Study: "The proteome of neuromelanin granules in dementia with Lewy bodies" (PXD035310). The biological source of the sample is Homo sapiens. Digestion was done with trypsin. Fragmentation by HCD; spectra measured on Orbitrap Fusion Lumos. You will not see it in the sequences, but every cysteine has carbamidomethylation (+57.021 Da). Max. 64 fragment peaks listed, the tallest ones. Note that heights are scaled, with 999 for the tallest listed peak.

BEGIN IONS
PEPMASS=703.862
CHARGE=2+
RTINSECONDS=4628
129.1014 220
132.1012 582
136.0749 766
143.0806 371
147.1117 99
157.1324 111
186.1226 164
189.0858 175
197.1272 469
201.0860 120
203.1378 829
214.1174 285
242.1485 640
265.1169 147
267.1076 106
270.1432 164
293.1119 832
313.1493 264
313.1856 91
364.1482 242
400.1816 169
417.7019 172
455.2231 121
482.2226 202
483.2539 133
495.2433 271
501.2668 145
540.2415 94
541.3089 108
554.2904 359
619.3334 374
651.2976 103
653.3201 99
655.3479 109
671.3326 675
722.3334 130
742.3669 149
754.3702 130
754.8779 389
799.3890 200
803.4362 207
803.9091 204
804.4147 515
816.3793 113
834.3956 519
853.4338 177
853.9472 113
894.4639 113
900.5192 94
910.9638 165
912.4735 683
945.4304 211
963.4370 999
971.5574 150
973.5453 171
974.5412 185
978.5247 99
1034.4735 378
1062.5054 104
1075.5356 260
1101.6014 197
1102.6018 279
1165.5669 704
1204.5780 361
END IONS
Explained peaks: y1 +L (132.10); y2 +A (203.14); y4 +YE (495.24); y12 (1165.57); b2 +AA (143.08); b3 +V (242.15); b6 +PSG (483.25); b7 +A (554.29); b9 +ST (742.37); b10 +G (799.39); b11 +I (912.47); b12 +Y (1075.54); b13 +E (1204.58); b11-H2O (894.46); internal PSGA (313.15); internal YEA (364.15); internal PSGAS (400.18); imm Y (136.07)
Top candidate: AAVPSGASTGIYEAL (99%)
Calculated mass: 1405.7089 Da
Matched intensity: 40%
Backbone bonds with an ion: 10 of 14
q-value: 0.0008
Observed mass: 1405.709 Da
Residues whose order the peaks leave open: P4-G6, S8-T9